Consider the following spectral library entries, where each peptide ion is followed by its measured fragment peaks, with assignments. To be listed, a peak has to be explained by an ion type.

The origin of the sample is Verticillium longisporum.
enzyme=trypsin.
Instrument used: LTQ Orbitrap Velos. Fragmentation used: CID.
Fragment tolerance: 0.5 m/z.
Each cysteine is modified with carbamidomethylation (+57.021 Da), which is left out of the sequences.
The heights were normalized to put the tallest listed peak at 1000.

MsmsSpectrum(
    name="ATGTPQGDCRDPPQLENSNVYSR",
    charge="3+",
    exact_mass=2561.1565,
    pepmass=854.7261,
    peak_list=[(425.44,93,"y3"),(638.33,87,"y5"),(702.31,660,"y12++"),(791.77,316,"y21-H2O+++ or y21-NH3+++"),(797.76,404,"b15++ or y21+++"),(829.27,302,"y14-H2O++ or y14-NH3++"),(839.59,298,"y7"),(918.40,624,"y15++"),(1004.22,331,"y17++"),(1116.63,1000,"y19++"),(1159.51,512,"b11"),(1160.45,317,"b11 isotope"),(1195.60,156,"y21++"),(1403.62,156,"y12"),(1404.77,144,"y12 isotope")]
)
Chance of being right: 0.99